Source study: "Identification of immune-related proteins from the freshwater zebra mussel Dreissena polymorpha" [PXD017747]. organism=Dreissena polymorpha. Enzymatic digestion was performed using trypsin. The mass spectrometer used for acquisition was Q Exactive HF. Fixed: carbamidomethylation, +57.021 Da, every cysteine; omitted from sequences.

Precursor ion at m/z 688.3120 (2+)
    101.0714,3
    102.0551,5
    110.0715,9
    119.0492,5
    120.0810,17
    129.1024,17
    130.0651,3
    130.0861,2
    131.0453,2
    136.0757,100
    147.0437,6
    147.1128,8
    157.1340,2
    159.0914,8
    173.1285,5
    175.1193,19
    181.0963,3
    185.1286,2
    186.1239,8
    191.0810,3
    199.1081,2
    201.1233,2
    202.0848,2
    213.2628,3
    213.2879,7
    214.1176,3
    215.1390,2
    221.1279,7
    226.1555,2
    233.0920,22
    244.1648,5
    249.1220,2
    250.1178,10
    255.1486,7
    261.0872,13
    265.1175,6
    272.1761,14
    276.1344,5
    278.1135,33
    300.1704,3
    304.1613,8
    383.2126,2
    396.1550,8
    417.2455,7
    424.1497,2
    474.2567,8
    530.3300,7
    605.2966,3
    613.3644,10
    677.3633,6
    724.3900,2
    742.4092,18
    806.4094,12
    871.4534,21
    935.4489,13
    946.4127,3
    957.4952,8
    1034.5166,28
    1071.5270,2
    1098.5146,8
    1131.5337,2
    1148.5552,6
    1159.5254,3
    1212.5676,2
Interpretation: YNYEEM(ox)LLER [0.99]
Modified residues: oxidation on M6; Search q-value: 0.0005; Measured neutral mass: 1374.609 Da; Order not fixed by the main ion series: none
Labelled peaks:
imm E	102.0551
imm Y	136.0757
y1	175.1193
a2	250.1178
b2-NH3	261.0872
b2	278.1135
y2	304.1613
y3	417.2455
b3-NH3	424.1497
y4	530.3300
y5-CH4SO	613.3644
y5	677.3633
y6-CH4SO	742.4092
y6	806.4094
y7-CH4SO	871.4534
y7	935.4489
y8-CH4SO	1034.5166
y8	1098.5146
y9-CH4SO	1148.5552
y9	1212.5676